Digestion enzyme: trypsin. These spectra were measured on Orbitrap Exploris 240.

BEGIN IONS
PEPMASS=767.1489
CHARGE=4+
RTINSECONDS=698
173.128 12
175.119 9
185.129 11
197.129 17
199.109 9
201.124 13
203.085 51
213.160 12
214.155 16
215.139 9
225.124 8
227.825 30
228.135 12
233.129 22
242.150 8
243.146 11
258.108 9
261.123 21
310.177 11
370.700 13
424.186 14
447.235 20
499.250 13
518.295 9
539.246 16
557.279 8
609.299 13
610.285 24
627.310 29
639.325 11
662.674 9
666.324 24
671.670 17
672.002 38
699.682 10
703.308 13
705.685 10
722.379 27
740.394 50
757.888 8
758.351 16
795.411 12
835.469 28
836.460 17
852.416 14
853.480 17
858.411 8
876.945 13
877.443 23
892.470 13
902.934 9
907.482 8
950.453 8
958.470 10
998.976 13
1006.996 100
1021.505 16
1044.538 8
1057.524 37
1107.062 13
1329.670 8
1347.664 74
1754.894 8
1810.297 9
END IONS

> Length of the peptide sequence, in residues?
27 residues.

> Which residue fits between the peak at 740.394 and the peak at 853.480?
The separation is 113.086, consistent with leucine or isoleucine (L/I) at residue mass 113.084.

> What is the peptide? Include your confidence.
QLGADAALLVTPYYNKPTQEGLFQHYK (secure, 99%)

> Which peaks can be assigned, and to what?
173.128 (internal VT-CO) | 185.129 (internal AL) | 199.109 (internal TP) | 201.124 (internal VT) | 213.160 (internal LV) | 214.155 (a2+) | 225.124 (b2-NH3+) | 233.129 (internal PY-CO) | 242.150 (b2+) | 243.146 (internal NK) | 258.108 (internal QE) | 261.123 (internal PY) | 310.177 (y2+) | 424.186 (internal PYY) | 447.235 (y3+) | 539.246 (b6-NH3+) | 609.299 (b7-H2O+) | 610.285 (b7-NH3+) | 627.310 (b7+) | 639.325 (y15+++) | 666.324 (internal PYYNK) | 671.670 (y16+++) | 672.002 (y16+++ 13C) | 722.379 (b8-H2O+) | 740.394 (b8+) | 795.411 (y13++) | 835.469 (b9-H2O+) | 836.460 (b9-NH3+) | 853.480 (b9+) | 876.945 (y14++) | 877.443 (y14++ 13C) | 892.470 (y7+) | 958.470 (y15++) | 1006.996 (y16++) | 1021.505 (y8+) | 1057.524 (y17++) | 1107.062 (y18++) | 1329.670 (y11-H2O+) | 1347.664 (y11+)

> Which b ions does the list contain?
b2, b7, b8 and b9.

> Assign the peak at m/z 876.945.
The peak at m/z 876.945 is y14++: the last 14 residues (YNKPTQEGLFQHYK), charge 2+.

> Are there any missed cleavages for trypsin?
Missed sites: 0.